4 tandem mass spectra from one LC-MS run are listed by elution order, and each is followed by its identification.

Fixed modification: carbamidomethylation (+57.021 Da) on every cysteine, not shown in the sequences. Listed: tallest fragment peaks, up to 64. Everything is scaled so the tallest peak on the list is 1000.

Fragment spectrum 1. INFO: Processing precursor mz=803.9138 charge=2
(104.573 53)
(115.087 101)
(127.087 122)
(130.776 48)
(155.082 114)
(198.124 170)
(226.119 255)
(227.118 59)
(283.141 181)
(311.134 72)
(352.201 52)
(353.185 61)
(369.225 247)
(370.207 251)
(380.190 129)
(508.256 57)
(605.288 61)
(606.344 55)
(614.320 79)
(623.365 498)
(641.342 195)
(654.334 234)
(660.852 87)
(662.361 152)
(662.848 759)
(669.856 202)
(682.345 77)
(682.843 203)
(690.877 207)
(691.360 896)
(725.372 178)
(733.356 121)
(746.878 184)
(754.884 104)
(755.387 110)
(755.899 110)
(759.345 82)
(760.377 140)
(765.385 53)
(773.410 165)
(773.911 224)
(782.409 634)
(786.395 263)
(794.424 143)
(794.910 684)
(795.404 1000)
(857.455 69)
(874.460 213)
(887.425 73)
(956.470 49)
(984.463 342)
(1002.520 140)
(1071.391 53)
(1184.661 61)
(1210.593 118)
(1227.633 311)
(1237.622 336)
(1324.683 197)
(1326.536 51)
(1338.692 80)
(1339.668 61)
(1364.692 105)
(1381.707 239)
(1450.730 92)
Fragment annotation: 127.087 -> int(GP-CO), 155.082 -> int(GP), 198.124 -> a2, 226.119 -> b2, 283.141 -> b3, 352.201 -> y3-NH3, 369.225 -> y3, 380.190 -> b4, 606.344 -> y5-NH3, 614.320 -> y11^2, 623.365 -> y5, 654.334 -> y12-NH3^2, 662.848 -> y12^2, 682.843 -> y13-NH3^2, 691.360 -> y13^2, 733.356 -> b7, 746.878 -> y14-NH3^2, 755.387 -> y14^2, 794.910 -> p-H2O^2, 795.404 -> p-NH3^2, 874.460 -> y8, 956.470 -> a10, 984.463 -> b10, 1002.520 -> y9, 1210.593 -> y11-NH3, 1227.633 -> y11, 1324.683 -> y12, 1364.692 -> y13-NH3, 1381.707 -> y13
Call: PQGPPQQGGHPR(+0.98)PPR (95%)

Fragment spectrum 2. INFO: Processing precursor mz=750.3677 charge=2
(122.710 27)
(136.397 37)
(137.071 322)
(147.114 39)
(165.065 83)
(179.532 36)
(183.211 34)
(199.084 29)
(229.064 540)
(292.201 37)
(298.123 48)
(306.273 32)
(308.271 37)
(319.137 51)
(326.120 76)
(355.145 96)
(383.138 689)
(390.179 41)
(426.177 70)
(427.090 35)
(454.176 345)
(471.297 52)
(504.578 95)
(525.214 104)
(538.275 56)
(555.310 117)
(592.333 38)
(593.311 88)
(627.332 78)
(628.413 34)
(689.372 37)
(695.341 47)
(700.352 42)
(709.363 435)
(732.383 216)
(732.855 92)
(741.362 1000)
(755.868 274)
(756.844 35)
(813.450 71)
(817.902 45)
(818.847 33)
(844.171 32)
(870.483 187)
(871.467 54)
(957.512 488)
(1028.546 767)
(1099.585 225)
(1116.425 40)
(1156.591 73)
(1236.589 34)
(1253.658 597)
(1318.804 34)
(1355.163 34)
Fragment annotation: 147.114 -> y1, 229.064 -> b2-H2O, 326.120 -> b3-H2O, 383.138 -> b4-H2O, 454.176 -> b5-H2O, 471.297 -> y4, 525.214 -> b6-H2O, 627.332 -> y13^2, 741.362 -> p-H2O^2, 813.450 -> y7, 870.483 -> y8, 957.512 -> y9, 1028.546 -> y10, 1099.585 -> y11, 1156.591 -> y12, 1253.658 -> y13
Call: (+42.01)-M(+15.99)GPGAASGGERPNLK (99%)

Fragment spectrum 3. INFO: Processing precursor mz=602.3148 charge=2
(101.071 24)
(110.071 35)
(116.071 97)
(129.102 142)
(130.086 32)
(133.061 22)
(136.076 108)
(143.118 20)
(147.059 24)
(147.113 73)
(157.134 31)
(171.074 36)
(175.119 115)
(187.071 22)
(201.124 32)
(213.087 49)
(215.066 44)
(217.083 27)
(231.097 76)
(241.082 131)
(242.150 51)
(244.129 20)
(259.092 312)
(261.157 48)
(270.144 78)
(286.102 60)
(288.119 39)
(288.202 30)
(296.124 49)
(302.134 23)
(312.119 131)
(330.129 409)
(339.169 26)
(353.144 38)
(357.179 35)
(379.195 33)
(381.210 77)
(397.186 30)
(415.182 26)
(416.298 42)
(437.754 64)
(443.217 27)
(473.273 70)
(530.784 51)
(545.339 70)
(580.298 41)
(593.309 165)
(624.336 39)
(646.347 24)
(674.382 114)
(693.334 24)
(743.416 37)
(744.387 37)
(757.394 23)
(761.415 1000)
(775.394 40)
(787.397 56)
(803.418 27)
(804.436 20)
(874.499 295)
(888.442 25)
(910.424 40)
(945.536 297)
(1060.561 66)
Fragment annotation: 116.071 -> a1, 175.119 -> y1, 187.071 -> int(DA), 201.124 -> int(IS), 217.083 -> int(SE), 231.097 -> a2, 241.082 -> b2-H2O, 259.092 -> b2, 288.202 -> y2, 302.134 -> a3, 312.119 -> b3-H2O, 330.129 -> b3, 381.210 -> y6^2, 416.298 -> y3, 437.754 -> y7^2, 443.217 -> b4, 473.273 -> y8^2, 530.784 -> y9^2, 545.339 -> y4, 593.309 -> p-H2O^2, 674.382 -> y5, 744.387 -> y6-NH3, 761.415 -> y6, 874.499 -> y7, 945.536 -> y8, 1060.561 -> y9
Call: (+42.01)-TDAISEEKLR (99%)

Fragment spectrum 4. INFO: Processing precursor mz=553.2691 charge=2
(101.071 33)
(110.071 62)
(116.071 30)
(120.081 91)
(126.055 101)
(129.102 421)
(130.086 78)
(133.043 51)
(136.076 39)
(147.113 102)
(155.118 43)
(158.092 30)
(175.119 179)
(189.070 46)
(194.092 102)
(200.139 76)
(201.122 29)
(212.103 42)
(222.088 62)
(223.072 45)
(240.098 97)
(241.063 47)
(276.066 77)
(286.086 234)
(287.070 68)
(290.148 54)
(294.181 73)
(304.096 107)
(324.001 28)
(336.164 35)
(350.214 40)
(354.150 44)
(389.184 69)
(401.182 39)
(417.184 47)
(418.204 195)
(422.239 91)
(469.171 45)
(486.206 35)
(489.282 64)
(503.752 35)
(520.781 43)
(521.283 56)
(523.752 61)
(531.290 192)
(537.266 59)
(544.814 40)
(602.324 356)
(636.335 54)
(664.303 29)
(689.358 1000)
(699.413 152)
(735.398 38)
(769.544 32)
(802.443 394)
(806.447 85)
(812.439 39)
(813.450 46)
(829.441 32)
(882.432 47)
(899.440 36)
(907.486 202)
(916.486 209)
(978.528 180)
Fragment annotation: 101.071 -> imm(Q), 158.092 -> y1-NH3, 175.119 -> y1, 201.122 -> int(LS), 240.098 -> b2-CH4SO, 286.086 -> b2-H2O, 287.070 -> b2-NH3, 290.148 -> y2, 304.096 -> b2, 389.184 -> a3, 401.182 -> y3-NH3, 417.184 -> b3, 418.204 -> y3, 486.206 -> b4-H2O, 531.290 -> y4, 602.324 -> y5, 689.358 -> y6, 802.443 -> y7, 916.486 -> y8
Call: (+42.01)-M(+15.99)NLSAIQDR (99%)

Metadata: The sample was taken from Homo sapiens. Digested with trypsin. Ions fragmented via HCD.